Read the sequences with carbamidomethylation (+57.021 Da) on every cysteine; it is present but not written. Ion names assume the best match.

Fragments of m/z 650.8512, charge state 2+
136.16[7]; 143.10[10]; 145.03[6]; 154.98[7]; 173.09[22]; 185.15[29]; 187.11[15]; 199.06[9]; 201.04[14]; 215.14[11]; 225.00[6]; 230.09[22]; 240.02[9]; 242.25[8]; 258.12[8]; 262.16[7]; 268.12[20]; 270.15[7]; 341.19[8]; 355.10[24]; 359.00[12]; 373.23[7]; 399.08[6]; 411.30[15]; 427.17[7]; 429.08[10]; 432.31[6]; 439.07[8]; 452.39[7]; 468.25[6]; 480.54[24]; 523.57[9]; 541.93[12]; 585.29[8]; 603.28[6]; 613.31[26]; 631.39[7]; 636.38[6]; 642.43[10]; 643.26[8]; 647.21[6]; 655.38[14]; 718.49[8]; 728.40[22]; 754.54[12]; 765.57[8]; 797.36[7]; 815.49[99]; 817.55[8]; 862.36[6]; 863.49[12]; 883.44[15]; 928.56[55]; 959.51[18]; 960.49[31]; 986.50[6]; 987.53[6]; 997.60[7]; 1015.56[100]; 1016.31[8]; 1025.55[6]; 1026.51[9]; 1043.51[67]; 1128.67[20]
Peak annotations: 185.15 is y1 | 411.30 is y3 | 613.31 is y5 | 728.40 is y6 | 815.49 is y7 | 928.56 is y8 | 1015.56 is y9 | 1128.67 is y10 | 173.09 is b2 | 373.23 is b4 | 797.36 is y7-H2O | 997.60 is y9-H2O | 154.98 is b2-H2O | 268.12 is b3-H2O | 468.25 is b5-H2O | 986.50 is b10-NH3 | 145.03 is a2 | 258.12 is a3 | 862.36 is a9
Possible sequences:
1. ATISLSDSDLLR[Label:13C(6)15N(4)]: confident, 99%
Mods: a heavy SILAC label on R12
Calculated monoisotopic mass: 1299.6910 Da
Error: -2.4 ppm
Share of listed intensity explained: 47%
Bond coverage: 8 of 11
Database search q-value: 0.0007
From protein: ATP-dependent RNA helicase DHX30 (DHX30, Q7L2E3)
Protein positions: 1116-1127
Protein's organism: Homo sapiens

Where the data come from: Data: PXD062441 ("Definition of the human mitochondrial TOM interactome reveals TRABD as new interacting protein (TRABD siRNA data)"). The biological material was derived from Homo sapiens. SILAC-labelled HEK293 Flp-In T-REx cells, siRNA knockdown for 72 h, equal lysate amounts mixed, urea lysis, reduction/alkylation, tryptic in-solution digestion; Vanquish Neo UHPLC coupled to Orbitrap Ascend Tribrid. Sample details: strain: HEK293 Flp-In T-REx; material: whole cell lysate; medium: SILAC DMEM high glucose with 10% dialyzed FBS; time: 72 h after siRNA transfection; silac mix: TRABD siRNA versus non-targeting siRNA. Peptides were generated by digestion with trypsin. Mass spectrometer Orbitrap Ascend, fragmentation HCD. Fragments were measured at unit resolution, so match them within 0.5 m/z.